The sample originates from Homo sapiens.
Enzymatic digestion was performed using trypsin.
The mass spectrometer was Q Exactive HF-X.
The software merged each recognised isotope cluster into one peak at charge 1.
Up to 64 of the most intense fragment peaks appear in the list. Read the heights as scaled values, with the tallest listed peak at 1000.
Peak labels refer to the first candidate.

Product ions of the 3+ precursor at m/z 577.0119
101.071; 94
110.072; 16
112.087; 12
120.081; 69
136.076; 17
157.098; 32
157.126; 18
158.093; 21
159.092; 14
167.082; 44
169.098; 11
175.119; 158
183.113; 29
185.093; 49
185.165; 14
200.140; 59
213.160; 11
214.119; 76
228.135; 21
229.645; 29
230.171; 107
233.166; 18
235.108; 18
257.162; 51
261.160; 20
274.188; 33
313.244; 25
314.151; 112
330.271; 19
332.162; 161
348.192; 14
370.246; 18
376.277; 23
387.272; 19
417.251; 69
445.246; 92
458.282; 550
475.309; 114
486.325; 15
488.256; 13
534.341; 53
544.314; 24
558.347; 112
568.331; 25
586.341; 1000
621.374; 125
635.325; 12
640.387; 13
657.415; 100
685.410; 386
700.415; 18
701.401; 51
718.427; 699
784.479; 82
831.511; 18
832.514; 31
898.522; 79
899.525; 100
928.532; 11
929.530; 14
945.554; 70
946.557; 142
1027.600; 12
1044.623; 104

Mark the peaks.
{"y1 +R": 175.12, "y2 +V": 274.19, "y3 +I": 387.27, "y4 +F": 534.34, "y5 +S": 621.37, "y6 +P": 718.43, "y7 +I": 831.51, "y8 +N": 945.55, "y9 +V": 1044.62, "b1 +[TMT6plex]-K[Succinyl]": 458.28, "b1^2+": 229.65, "b2 +Q": 586.34, "b3 +V": 685.41, "b4 +V": 784.48, "b5 +N": 898.52, "y1-NH3": 158.09, "y2-NH3": 257.16, "y3-NH3": 370.25, "y6-H2O": 700.42, "y6-NH3": 701.40, "y8-NH3": 928.53, "y9-NH3": 1027.60, "b2-H2O": 568.33, "a2": 558.35, "a3": 657.42, "internal PS-CO": 157.10, "internal PS-H2O": 167.08, "internal PS": 185.09, "internal IV-CO": 185.17, "internal QV-CO": 200.14, "internal IV": 213.16, "internal VN": 214.12, "internal QV": 228.14, "internal FI-CO": 233.17, "internal SF": 235.11, "internal FI": 261.16, "internal PSF-H2O": 314.15, "internal PSF": 332.16, "internal SFI": 348.19, "internal IPSF": 445.25, "internal PSFIV": 544.31, "imm(Q)": 101.07, "imm(R-NH3)": 112.09, "imm(F)": 120.08, "whole tag": 230.17}

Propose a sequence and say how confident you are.
* [TMT6plex]-K[Succinyl]QVVNIPSFIVR (fairly confident)

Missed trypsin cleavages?
Missed cleavages: none.

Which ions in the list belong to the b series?
b1, b2, b3, b4 and b5.

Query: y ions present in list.
y1, y2, y3, y4, y5, y6, y7, y8 and y9.